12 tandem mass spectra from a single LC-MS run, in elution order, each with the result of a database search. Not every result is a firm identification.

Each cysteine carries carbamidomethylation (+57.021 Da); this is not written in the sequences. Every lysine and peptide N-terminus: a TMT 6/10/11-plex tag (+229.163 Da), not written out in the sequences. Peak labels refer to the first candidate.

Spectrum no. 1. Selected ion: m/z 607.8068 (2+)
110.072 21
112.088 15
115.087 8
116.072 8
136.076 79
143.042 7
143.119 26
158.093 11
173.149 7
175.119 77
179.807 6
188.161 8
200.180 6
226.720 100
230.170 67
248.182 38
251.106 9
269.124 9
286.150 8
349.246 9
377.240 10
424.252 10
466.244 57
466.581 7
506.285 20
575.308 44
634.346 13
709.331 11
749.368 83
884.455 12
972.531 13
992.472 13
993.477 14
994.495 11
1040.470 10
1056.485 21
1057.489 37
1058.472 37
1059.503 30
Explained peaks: imm. R-NH3 = 112.088 | imm. Y = 136.076 | y1-NH3+ = 158.093 | y1+ = 175.119 | whole tag = 230.170 | y2-NH3+ = 286.150 | a1+ = 349.246 | b1+ = 377.240 | y3+ = 466.244 | b2+ = 506.285 | b3+ = 634.346 | y5+ = 709.331 | b4+ = 749.368
Proposed peptide: FEQDYQR
Chance of being right: 85%
PTMs: only the fixed ones; Molecular formula: C51[13C]4H80N13[15N]O17; Calculated monoisotopic mass: 1213.5930 Da; Mass error: +4.9 ppm; Cleavages seen: 5 of 6

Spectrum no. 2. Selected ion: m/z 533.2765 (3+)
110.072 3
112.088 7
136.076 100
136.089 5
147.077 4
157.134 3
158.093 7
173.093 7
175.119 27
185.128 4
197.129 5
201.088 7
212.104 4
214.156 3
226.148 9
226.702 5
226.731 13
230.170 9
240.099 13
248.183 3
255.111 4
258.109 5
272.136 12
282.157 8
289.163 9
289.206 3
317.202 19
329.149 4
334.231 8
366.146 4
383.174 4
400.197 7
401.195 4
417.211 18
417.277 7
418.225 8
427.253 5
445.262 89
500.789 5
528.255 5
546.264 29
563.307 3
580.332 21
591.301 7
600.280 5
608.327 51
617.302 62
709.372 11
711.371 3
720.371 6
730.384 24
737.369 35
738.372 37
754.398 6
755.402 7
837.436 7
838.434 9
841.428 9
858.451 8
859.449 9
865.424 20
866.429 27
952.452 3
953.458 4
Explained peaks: no ion series assigned
Proposed peptide: no reliable match

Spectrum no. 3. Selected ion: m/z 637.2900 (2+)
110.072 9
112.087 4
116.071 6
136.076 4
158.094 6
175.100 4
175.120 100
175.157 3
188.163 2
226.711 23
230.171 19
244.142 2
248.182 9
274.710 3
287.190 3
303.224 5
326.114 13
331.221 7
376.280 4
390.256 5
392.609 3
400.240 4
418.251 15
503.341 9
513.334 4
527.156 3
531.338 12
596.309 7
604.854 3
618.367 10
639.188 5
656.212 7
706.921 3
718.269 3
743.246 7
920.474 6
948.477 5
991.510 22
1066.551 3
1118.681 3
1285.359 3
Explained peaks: no ion series assigned
Proposed peptide: no confident match

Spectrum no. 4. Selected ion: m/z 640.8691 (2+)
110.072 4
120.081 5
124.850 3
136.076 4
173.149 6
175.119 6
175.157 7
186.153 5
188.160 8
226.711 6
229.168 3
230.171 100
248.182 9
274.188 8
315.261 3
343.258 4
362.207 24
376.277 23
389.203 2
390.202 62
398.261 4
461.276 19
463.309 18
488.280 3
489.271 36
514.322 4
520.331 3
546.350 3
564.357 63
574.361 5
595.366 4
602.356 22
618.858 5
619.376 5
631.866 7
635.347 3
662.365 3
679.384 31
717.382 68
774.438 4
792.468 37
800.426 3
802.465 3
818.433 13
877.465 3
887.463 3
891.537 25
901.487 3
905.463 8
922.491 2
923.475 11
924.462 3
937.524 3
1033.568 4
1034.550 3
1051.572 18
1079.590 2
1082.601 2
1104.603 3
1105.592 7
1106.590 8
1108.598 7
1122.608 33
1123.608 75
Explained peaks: whole tag = 230.171 | a1+ = 362.207 | y1+ = 376.277 | b1+ = 390.202 | a2+ = 461.276 | y2+ = 463.309 | b2+ = 489.271 | y3-H2O+ = 546.350 | y3+ = 564.357 | a3+ = 574.361 | b3+ = 602.356 | prec-H2O++ = 631.866 | y4+ = 679.384 | b4+ = 717.382 | y5+ = 792.468 | b5-H2O+ = 800.426 | b5+ = 818.433 | a6+ = 877.465 | y6+ = 891.537 | b6+ = 905.463
Proposed peptide: CVLDTSK
Chance of being right: 90%
PTMs: only the fixed ones; Molecular formula: C49[13C]8H99N11[15N]2O17S; Calculated monoisotopic mass: 1279.7212 Da; Mass error: +1.9 ppm; Cleavages seen: 6 of 6

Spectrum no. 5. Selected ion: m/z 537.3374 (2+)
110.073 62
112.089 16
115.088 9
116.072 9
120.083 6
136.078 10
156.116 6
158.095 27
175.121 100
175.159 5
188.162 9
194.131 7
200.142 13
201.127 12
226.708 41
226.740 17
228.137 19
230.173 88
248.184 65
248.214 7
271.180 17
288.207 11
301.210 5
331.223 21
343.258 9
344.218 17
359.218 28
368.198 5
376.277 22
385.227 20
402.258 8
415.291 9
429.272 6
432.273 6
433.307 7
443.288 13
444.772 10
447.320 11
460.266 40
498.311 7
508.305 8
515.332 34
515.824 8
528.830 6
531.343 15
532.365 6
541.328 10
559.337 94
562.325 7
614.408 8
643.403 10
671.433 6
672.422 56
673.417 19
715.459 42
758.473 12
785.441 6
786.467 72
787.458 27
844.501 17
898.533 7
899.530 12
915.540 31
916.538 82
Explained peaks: imm. R-NH3 = 112.089 | y1-NH3+ = 158.095 | y1+ = 175.121 | internal-IN-CO = 200.142 | internal-TV = 201.127 | internal-IN = 228.137 | whole tag = 230.173 | y2-NH3+ = 271.180 | y2+ = 288.207 | a1+ = 331.223 | b1+ = 359.218 | y3-NH3+ = 385.227 | a2+ = 432.273 | b2+ = 460.266 | y4-NH3+ = 498.311 | y4+ = 515.332 | a3+ = 531.343 | b3-H2O+ = 541.328 | b3+ = 559.337 | y5+ = 614.408 | b4+ = 672.422 | b4+ iso1 = 673.417 | y6+ = 715.459 | a5+ = 758.473 | b5+ = 786.467 | b5+ iso1 = 787.458
Proposed peptide: ETVINLR
Chance of being right: 90%
PTMs: only the fixed ones; Molecular formula: C44[13C]4H85N12[15N]O14; Calculated monoisotopic mass: 1072.6443 Da; Mass error: +14.8 ppm; Cleavages seen: 6 of 6

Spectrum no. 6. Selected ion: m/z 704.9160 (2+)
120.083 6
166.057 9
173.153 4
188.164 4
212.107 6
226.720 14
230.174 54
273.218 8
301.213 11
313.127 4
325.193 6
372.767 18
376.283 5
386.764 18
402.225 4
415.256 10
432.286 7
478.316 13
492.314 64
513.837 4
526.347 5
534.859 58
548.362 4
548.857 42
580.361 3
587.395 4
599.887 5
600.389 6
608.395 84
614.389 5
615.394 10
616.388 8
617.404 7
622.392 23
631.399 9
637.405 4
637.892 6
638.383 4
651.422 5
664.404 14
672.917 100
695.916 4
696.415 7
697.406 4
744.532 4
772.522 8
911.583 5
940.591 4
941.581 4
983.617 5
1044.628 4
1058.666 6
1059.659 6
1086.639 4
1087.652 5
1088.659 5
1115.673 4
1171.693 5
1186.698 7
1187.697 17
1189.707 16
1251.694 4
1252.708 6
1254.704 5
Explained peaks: imm. F = 120.083 | y1+ = 166.057 | whole tag = 230.174 | a1+ = 273.218 | b1+ = 301.213 | y2+ = 313.127 | internal-PNL = 325.193 | b2+ = 415.256 | b5++ = 492.314 | b6++ = 548.857 | b7++ = 622.392 | prec-CH4SO++ = 672.917 | prec-H2O++ = 695.916 | prec-H2O++ iso1 = 696.415 | a3+ = 744.532 | b3+ = 772.522 | b5+ = 983.617 | y7-CH4SO+ = 1044.628
Proposed peptide: ANKPNLFM[Oxidation]
Chance of being right: 85%
PTMs: oxidation on M8; Molecular formula: C58[13C]8H107N13[15N]2O16S; Calculated monoisotopic mass: 1407.7950 Da; Mass error: +15.9 ppm; Cleavages seen: 6 of 7

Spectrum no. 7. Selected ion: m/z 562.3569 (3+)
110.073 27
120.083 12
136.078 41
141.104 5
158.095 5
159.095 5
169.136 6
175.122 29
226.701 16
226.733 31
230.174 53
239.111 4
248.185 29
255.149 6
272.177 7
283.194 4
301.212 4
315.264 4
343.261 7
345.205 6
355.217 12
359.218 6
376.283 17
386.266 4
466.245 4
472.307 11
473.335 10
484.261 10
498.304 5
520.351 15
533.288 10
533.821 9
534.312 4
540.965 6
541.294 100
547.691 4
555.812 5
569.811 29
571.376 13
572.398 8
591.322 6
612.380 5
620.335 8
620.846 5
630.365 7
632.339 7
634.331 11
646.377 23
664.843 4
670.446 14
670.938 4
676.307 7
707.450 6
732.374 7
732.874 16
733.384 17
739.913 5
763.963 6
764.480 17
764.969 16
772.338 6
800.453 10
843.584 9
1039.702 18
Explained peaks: y1-NH3+ = 158.095 | y1+ = 175.122 | whole tag = 230.174 | y2-NH3+ = 255.149 | y2+ = 272.177 | b1+ = 345.205 | y7++ = 520.351 | b3+ = 533.288 | b4+ = 646.377 | y10++ = 670.938 | b9++ = 707.450 | y5+ = 843.584 | y7+ = 1039.702
Proposed peptide: DTSLPVTLKPR
Chance of being right: 85%
PTMs: only the fixed ones; Molecular formula: C70[13C]8H135N17[15N]2O21; Calculated monoisotopic mass: 1684.0289 Da; Mass error: +11.8 ppm; Cleavages seen: 6 of 10

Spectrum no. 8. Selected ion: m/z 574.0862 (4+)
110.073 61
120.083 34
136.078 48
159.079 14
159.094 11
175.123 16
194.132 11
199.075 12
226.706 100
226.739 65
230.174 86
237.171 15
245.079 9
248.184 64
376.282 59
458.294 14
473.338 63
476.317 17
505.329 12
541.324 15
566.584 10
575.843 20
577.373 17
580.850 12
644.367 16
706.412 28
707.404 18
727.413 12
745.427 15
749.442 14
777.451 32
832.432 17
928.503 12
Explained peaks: no ion series assigned
Proposed peptide: unknown

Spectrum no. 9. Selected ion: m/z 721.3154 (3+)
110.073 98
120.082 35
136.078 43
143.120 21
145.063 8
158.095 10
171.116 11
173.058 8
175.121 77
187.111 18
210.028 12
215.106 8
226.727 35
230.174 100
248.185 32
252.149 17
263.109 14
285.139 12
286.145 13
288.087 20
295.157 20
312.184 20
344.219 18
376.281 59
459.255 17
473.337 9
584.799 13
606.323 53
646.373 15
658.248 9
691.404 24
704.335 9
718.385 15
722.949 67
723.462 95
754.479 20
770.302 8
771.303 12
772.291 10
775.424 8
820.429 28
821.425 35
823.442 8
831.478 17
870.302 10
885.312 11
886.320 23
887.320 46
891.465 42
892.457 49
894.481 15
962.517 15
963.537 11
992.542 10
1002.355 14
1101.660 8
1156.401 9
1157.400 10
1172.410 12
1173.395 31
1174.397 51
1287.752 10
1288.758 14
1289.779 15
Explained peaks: no ion series assigned
Proposed peptide: no confident match

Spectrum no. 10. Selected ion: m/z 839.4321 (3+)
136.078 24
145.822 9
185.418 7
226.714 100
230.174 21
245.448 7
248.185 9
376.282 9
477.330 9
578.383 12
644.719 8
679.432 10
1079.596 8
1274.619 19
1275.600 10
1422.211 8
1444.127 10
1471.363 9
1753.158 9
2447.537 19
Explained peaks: imm. Y = 136.078 | whole tag = 230.174 | y1+ = 376.282 | y2+ = 477.330 | y3+ = 578.383 | y4+ = 679.432 | b9+ = 1274.619
Proposed peptide: IIEESDNEDYPMATTTTK
Chance of being right: 90%
PTMs: only the fixed ones; Molecular formula: C102[13C]8H176N22[15N]2O40S; Calculated monoisotopic mass: 2515.2405 Da; Mass error: +13.5 ppm; Cleavages seen: 5 of 17

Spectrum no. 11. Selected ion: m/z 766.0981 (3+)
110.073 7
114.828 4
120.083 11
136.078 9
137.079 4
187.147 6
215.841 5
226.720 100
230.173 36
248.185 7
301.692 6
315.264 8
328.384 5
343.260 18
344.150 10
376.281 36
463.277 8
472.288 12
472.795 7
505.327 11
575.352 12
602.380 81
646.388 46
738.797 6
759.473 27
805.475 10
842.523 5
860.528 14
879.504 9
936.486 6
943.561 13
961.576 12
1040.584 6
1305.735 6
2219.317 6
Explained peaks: imm. Y = 136.078 | whole tag = 230.173 | y3++ = 301.692 | a1+ = 315.264 | b1+ = 343.260 | internal-IDD = 344.150 | y1+ = 376.281 | y2+ = 505.327 | b3+ = 575.352 | y3+ = 602.380 | b4+ = 646.388 | b5+ = 759.473 | b6-H2O+ = 842.523 | b6+ = 860.528 | y5+ = 879.504 | b7-H2O+ = 943.561 | b7+ = 961.576
Proposed peptide: LMTAITTIDDLNYPEK
Chance of being right: 99%
PTMs: only the fixed ones; Molecular formula: C97[13C]8H172N20[15N]2O32S; Calculated monoisotopic mass: 2295.2438 Da; Mass error: +12.5 ppm; Cleavages seen: 10 of 15

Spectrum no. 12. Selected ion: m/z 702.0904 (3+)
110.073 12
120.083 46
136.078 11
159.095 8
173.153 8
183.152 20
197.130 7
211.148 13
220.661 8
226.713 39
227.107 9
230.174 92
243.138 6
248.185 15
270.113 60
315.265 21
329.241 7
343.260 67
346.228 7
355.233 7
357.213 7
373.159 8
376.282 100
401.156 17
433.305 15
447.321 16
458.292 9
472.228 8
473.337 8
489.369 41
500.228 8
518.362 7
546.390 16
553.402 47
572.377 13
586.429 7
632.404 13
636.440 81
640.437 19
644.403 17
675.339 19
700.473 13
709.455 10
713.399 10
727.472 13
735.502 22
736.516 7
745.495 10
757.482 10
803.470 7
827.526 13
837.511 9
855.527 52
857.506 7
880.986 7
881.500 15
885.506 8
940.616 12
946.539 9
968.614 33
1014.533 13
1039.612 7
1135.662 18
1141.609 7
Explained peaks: no ion series assigned
Proposed peptide: no confident match

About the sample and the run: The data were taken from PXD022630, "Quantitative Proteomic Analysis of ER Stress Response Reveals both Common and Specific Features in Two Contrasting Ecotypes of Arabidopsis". The sample under study is from Arabidopsis thaliana. Experimental condition: material: whole seedlings. The digestion used trypsin. Fragmentation: HCD; instrument: Q Exactive.